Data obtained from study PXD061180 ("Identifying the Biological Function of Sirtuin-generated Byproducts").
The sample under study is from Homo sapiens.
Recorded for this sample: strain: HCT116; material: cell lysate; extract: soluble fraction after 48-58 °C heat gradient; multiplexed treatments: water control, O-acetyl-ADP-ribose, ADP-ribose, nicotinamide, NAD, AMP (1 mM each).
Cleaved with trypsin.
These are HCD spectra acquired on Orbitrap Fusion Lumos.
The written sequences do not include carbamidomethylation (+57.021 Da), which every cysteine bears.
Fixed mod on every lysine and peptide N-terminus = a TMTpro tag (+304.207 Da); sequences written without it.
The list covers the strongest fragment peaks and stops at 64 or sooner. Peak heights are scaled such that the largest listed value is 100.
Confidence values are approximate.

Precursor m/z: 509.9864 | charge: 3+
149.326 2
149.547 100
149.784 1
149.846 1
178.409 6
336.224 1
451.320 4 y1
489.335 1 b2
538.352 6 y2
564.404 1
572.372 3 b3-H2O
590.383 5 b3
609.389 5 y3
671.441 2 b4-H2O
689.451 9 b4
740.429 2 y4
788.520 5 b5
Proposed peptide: ALTVVMASK
Conf.: firm
Modified residues: only the fixed ones; Elemental formula: C56[13C]14H124N12[15N]4O18S; Calculated mass: 1526.9351 Da; Error: +1.5 ppm; Matched intensity: 28%; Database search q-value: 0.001; From protein: Trifunctional purine biosynthetic protein adenosine-3 (GART, P22102); Residues: 334-342; Precursor neutral mass: 1526.937 Da; Order taken from the database: A1-L2